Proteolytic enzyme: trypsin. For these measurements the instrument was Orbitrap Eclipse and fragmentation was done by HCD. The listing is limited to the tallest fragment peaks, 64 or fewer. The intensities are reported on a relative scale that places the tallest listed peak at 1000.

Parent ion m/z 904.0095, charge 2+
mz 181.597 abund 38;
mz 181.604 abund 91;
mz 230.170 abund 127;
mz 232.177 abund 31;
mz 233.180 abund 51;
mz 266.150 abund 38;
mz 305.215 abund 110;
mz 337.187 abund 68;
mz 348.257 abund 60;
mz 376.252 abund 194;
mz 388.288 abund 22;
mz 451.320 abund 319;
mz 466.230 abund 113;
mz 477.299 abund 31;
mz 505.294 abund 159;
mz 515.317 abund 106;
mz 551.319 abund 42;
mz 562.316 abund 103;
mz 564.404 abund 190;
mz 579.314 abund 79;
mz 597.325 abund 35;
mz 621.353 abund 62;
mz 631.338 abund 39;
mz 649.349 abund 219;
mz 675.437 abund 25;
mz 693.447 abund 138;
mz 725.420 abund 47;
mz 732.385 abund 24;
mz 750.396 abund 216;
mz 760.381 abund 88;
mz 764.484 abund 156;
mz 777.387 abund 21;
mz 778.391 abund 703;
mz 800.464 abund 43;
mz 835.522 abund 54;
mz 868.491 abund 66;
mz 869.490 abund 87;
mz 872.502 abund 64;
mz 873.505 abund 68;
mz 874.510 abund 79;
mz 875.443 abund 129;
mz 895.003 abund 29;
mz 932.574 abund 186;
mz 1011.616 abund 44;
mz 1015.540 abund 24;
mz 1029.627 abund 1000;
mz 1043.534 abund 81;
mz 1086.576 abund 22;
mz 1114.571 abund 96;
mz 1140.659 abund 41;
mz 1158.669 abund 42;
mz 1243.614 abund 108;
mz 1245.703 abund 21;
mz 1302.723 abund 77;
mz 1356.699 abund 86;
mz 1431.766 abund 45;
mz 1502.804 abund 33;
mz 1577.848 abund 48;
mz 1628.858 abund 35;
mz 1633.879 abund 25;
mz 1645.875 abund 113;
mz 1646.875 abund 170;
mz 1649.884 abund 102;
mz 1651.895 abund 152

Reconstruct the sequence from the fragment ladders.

Precursor m/z 904.0095, charge 2+, neutral mass 1806.004 Da.

Reading the y ions from the C-terminus, with water plus a proton (19.018) as the start:
y1 451.320: +432.302 = K(+304.21)
y2 564.404: +113.084 = L/I
y3 693.447: +129.043 = E
y4 764.484: +71.037 = A
y5 835.522: +71.038 = A
y6 932.574: +97.052 = P
y7 1029.627: +97.053 = P
y8 1158.669: +129.042 = E
y9 1245.703: +87.034 = S
y10 1302.723: +57.020 = G
y11 1431.766: +129.043 = E
Delta (MH+ - last y): 375.25 = A with the terminal +304.21

For the b series, read from the N-terminus and start from a proton (1.007):
b1 376.252: +375.245 = A with the terminal +304.21
b2 505.294: +129.042 = E
b3 562.316: +57.022 = G
b4 649.349: +87.033 = S
b5 778.391: +129.042 = E
b6 875.443: +97.052 = P
b8 1043.534: +168.091 = tentatively A + P, order unknown
b9 1114.571: +71.037 = A
b10 1243.614: +129.043 = E
b11 1356.699: +113.085 = L/I
MH+ - H2O - last b ion: 432.30 = K(+304.21)

The peptide comes out as (+304.21)-AEGSEPPAAELK(+304.21), calculated mass 1806.002 Da. The ladders do not distinguish L from I.

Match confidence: 99%
Fragment assignments: y1 (451.320), y2 (564.404), y3 (693.447), y4 (764.484), y5 (835.522), y6 (932.574), y7 (1029.627), y7(2+) (515.317), y8 (1158.669), y9 (1245.703), y10 (1302.723), y11 (1431.766), b1 (376.252), b2 (505.294), b3 (562.316), b4 (649.349), b5 (778.391), b6 (875.443), b8 (1043.534), b9 (1114.571), b10 (1243.614), b11 (1356.699), y3-H2O (675.437), y7-H2O (1011.616), y8-H2O (1140.659), b4-H2O (631.338), b5-H2O (760.381), a1 (348.257), a2 (477.299), a4 (621.353), a5 (750.396), a8 (1015.540), a9 (1086.576), p-H2O(2+) (895.003), internal-PPA (266.150), internal-PPAA (337.187), internal-PPAAE (466.230), internal-PPAAEL (579.314), intact tag (305.215)